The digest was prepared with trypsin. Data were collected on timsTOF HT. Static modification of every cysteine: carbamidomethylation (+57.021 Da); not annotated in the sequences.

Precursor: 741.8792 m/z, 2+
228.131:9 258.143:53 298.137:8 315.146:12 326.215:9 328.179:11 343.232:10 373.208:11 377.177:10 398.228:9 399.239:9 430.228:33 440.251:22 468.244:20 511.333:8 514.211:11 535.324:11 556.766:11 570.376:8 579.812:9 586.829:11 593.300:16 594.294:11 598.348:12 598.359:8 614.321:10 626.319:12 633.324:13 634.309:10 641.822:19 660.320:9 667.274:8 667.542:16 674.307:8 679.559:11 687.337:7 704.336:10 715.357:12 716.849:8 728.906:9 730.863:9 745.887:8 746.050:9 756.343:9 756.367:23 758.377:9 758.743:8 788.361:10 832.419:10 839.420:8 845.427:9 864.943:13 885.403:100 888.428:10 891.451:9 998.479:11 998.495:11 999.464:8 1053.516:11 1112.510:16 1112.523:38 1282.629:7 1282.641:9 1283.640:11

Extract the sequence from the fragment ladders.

The neutral mass calculated from the precursor m/z 741.8792 and charge 2+ is 1481.744 Da.

From a start of water plus a proton (19.018), the y ions read from the C-terminal end:
y 373.208: +354.190 = an unread stretch
y 430.228: +57.020 = G
y 593.300: +163.072 = Y
y 756.367: +163.067 = Y
y 885.403: +129.036 = E
y 998.479: +113.076 = L/I
y 1112.523: +114.044 = N
y 1282.629: +170.106 = a gap (could be A + V, or G + L/I, in either order)
Difference between MH+ and the last y ion: 200.12 = a gap (could be L/I + S, or T + V, in either order)

b series | from N-terminus | start H+ (1.007):
b 258.143: +257.136 = a gap (could be A + W, or E + K, or R + T, in either order)
b 598.359: +340.216 = an unread stretch
b 1053.516: +455.157 = an unread stretch

Joining the ladders at b 258.143 and y 1282.629: 57.01 = G
Joining the ladders at b 258.143 and y 1112.523: 113.09 = L/I

That gives [200.12 Da]GLNLEYYG[354.190 Da]; these steps do not settle the rest. Each L may be isoleucine.

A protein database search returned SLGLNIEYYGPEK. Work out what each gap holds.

SL weighs 200.116, for the gap of 200.12.
PEK weighs 354.190, for the gap of 354.190.
Whole peptide: calculated 1481.740 Da, measured 1481.744.

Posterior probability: 99%
What each peak is:
258.143 → b3
373.208 → y3
430.228 → y4
468.244 → b5-NH3
556.766 → y9 2+
593.300 → y5
598.359 → b6
641.822 → y11 2+
756.367 → y6
885.403 → y7
998.479 → y8
1053.516 → b9
1112.523 → y9
1282.629 → y11
1283.640 → y11 13C